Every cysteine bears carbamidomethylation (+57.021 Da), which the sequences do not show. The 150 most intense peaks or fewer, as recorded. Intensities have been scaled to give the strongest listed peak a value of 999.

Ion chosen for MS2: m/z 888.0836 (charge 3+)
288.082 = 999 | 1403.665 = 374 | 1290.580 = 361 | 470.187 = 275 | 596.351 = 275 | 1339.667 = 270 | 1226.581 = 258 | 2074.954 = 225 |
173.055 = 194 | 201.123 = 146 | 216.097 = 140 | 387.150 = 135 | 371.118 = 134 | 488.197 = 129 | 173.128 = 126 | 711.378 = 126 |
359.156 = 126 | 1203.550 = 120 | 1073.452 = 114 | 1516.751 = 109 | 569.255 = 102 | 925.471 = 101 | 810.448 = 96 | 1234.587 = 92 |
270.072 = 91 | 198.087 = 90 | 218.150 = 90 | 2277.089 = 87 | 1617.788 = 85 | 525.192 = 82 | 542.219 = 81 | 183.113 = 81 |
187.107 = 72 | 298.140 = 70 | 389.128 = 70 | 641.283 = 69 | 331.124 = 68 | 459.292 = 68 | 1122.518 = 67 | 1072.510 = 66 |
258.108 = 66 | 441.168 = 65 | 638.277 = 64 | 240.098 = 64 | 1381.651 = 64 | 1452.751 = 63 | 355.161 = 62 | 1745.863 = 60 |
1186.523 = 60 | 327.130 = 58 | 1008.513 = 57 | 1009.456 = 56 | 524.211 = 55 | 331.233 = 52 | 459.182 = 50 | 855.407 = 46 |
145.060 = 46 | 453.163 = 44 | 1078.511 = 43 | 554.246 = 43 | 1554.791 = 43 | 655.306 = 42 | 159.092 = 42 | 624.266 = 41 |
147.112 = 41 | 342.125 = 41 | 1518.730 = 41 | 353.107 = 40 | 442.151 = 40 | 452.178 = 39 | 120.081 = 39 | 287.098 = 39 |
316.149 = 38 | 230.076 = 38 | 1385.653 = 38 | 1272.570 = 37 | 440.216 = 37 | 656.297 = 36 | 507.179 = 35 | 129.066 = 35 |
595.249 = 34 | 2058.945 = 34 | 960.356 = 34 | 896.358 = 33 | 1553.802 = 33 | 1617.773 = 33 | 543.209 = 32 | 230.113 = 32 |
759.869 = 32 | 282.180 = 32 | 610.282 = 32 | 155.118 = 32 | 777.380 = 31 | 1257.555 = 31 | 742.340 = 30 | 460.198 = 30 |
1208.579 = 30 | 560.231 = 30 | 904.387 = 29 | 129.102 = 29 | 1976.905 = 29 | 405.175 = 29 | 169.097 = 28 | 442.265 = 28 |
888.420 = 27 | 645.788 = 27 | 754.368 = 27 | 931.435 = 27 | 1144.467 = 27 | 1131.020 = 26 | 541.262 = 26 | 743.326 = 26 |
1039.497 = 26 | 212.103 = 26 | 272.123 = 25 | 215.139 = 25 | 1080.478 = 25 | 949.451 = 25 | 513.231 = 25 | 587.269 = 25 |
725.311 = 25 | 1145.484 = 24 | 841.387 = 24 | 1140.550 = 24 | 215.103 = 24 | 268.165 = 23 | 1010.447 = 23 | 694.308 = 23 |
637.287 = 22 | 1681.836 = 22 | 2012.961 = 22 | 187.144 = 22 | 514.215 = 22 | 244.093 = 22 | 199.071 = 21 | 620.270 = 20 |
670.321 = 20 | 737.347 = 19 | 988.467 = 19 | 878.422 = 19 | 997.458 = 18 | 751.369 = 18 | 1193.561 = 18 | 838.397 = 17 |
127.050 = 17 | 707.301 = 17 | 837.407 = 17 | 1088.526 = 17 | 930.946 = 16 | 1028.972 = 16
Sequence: DGDVTVTNDGATILSMM[+15.9949]DVDHQIAK [98%]
Modifications: oxidation on M17
Calculated mass: 2661.2262 Da
Precursor error: +1.0 ppm
Share of listed intensity explained: 61%
Backbone bonds with an ion: 21 of 24
Order not fixed by the main ion series: D1-G2, T7-N8, G10-A11
Fragment annotation: 147.11 [y1], 218.15 [y2], 331.23 [y3], 459.29 [y4], 596.35 [y5], 711.38 [y6], 810.45 [y7], 925.47 [y8], 1072.51 [y9], 1203.55 [y10], 1290.58 [y11], 645.79 [y11^2], 1403.67 [y12], 1516.75 [y13], 1617.79 [y14], 1745.86 [y16], 930.95 [y17^2], 173.06 [b2], 288.08 [b3], 387.15 [b4], 488.20 [b5], 587.27 [b6], 129.10 [y1-H2O], 201.12 [y2-NH3], 442.27 [y4-NH3], 1008.51 [y9-CH4SO], 1186.52 [y10-NH3], 1226.58 [y11-CH4SO], 1272.57 [y11-H2O], 637.29 [y11-NH3^2], 1339.67 [y12-CH4SO], 1385.65 [y12-H2O], 1452.75 [y13-CH4SO], 1553.80 [y14-CH4SO], 2058.95 [y19-NH3], 270.07 [b3-H2O], 470.19 [b5-H2O], 569.26 [b6-H2O], 145.06 [a2], 359.16 [a4], 129.07 [internal-GA], 187.11 [internal-DV-CO], 187.14 [internal-TI-CO], 198.09 [internal-TN-H2O], 212.10 [internal-GAT-H2O], 215.10 [internal-DV], 215.14 [internal-TI], 216.10 [internal-TN], 230.08 [internal-ND], 230.11 [internal-GAT], 244.09 [internal-DGA], 272.12 [internal-GDV], 287.10 [internal-NDG], 298.14 [internal-DVT-H2O], 316.15 [internal-DVT], 331.12 [internal-TND]

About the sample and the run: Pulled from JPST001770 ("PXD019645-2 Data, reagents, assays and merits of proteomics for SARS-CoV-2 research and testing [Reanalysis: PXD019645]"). Proteins were subjected to digestion with trypsin. Recorded on Orbitrap Fusion Lumos.